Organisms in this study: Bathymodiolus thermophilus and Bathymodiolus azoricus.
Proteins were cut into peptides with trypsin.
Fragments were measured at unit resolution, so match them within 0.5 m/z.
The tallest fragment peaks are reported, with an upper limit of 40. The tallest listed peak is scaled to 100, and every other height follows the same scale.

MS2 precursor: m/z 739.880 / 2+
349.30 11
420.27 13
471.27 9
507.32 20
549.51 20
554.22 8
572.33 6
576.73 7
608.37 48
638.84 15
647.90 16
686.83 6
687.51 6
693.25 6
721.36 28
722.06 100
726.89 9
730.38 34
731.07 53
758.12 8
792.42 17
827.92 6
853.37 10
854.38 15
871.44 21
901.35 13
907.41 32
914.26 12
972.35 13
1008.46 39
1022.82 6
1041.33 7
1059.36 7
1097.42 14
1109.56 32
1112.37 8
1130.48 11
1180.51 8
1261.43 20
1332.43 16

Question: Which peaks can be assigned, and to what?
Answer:
349.30: y3
420.27: y4
507.32: y5
608.37: y6
721.36: y7
792.42: y8
907.41: y9
1008.46: y10
1109.56: y11
1180.51: y12
647.90: y13²⁺
471.27: b5
572.33: b6
687.51: b7
758.12: b8
871.44: b9
972.35: b10
1059.36: b11
1130.48: b12
1261.43: b13
1332.43: b14
638.84: y13-H2O²⁺
554.22: b6-H2O
853.37: b9-H2O
854.38: b9-NH3
1041.33: b11-H2O
1112.37: b12-H2O
731.07: parent-H2O²⁺

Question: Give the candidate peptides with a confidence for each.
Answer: ALNATTDAITSAMAK
Conf.: firm, 99%